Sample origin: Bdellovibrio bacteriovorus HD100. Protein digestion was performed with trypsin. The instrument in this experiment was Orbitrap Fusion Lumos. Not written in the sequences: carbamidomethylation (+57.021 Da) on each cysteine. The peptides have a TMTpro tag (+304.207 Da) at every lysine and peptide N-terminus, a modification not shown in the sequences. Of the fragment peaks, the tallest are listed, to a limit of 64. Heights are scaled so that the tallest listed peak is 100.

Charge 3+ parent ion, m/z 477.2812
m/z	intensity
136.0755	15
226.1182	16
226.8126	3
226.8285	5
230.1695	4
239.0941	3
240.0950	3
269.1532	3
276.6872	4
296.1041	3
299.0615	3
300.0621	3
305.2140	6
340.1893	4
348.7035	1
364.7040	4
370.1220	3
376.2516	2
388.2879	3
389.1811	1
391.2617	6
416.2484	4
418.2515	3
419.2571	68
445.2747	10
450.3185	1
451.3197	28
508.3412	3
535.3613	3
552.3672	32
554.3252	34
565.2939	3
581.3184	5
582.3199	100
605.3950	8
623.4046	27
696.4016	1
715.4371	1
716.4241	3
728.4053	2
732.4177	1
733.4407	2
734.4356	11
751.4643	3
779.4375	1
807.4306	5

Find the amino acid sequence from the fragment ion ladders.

Precursor at m/z 477.2812 and 3+, hence neutral mass 1428.822 Da.

From the C-terminus, the y series, with water plus one proton (19.018) as its origin:
y1 451.3197: +432.3019 = K(+304.21)
y2 552.3672: +101.0475 = T
y3 623.4046: +71.0374 = A
y4 751.4643: +128.0597 = Q
Subtracting the last y ion from MH+: 678.36 = an unread stretch

b series from the N-terminal end, starting value H+ (1.007):
b1 419.2571: +418.2498 = N with the terminal +304.21
b2 582.3199: +163.0628 = Y
b4 807.4306: +225.1107 = a gap (could be P + Q, in either order)
Spacing between the final b ion and MH+ minus water: 604.39 = an unread stretch

The complement of y 751.4643 lies 97.05 from b 582.3199: P

For the matched peptide, NYPQATK, the calculated mass is 1428.822 Da.

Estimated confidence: 99%
Interpreted peaks:
- y1, 451.3197
- y2, 552.3672
- y2^2+, 276.6872
- y3, 623.4046
- y4, 751.4643
- b1, 419.2571
- b2, 582.3199
- b4, 807.4306
- y3-H2O, 605.3950
- y4-NH3, 734.4356
- y5-NH3^2+, 416.2484
- b2-NH3, 565.2939
- a1, 391.2617
- a2, 554.3252
- a4, 779.4375
- internal PQ, 226.1182
- internal YPQ, 389.1811
- Y immonium, 136.0755
- whole tag, 305.2140